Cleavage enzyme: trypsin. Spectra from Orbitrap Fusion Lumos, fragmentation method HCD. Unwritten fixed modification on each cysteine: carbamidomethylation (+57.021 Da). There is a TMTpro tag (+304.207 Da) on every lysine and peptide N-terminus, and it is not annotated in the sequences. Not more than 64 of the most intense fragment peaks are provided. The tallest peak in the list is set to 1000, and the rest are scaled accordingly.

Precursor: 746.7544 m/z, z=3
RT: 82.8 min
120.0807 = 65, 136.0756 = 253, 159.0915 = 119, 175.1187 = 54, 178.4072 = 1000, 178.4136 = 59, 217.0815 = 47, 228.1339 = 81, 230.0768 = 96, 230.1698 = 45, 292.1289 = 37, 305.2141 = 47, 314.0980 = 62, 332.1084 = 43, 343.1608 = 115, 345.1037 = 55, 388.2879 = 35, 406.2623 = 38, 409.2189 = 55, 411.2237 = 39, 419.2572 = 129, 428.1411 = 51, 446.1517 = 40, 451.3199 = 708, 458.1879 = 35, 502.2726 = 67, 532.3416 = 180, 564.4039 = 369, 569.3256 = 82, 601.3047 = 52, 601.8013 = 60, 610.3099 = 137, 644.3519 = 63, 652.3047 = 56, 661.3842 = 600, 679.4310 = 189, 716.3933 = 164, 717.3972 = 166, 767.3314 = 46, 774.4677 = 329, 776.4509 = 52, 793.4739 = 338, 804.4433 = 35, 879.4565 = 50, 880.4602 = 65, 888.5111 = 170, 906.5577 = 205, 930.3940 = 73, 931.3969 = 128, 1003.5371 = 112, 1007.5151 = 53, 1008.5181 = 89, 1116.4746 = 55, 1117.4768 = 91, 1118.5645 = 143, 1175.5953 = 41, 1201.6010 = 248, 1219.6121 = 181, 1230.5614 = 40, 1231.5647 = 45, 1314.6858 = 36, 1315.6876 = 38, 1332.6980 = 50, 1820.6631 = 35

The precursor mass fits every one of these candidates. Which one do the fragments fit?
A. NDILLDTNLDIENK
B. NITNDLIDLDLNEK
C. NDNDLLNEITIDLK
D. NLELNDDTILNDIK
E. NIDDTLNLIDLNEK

It's D: NLELNDDTILNDIK.

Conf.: almost certain, 99%
Assigned peaks:
* 217.08 = DT internal
* 228.13 = LN internal
* 230.08 = ND internal
* 305.21 = tag ion
* 314.10 = DDT-H2O internal
* 332.11 = DDT internal
* 343.16 = LND internal
* 345.10 = NDD internal
* 419.26 = b1
* 446.15 = NDDT internal
* 451.32 = y1
* 458.19 = LNDD internal
* 532.34 = b2
* 564.40 = y2
* 644.35 = b3-NH3
* 661.38 = b3
* 679.43 = y3
* 774.47 = b4
* 776.45 = y4-NH3
* 793.47 = y4
* 888.51 = b5
* 906.56 = y5
* 1003.54 = b6
* 1118.56 = b7
* 1201.60 = b8-H2O
* 1219.61 = b8
* 1314.69 = b9-H2O
* 1315.69 = b9-H2O 13C
* 1332.70 = b9
Likely co-fragmented peptide: TYFYQLWYDQDYAR, 3+, precursor 746.03. Ions: y1 175.12, y3 409.22, b2 569.33, y5 652.30, b3 716.39, y6 767.33, b4 879.46, y7 930.39, b5 1007.52, y8 1116.47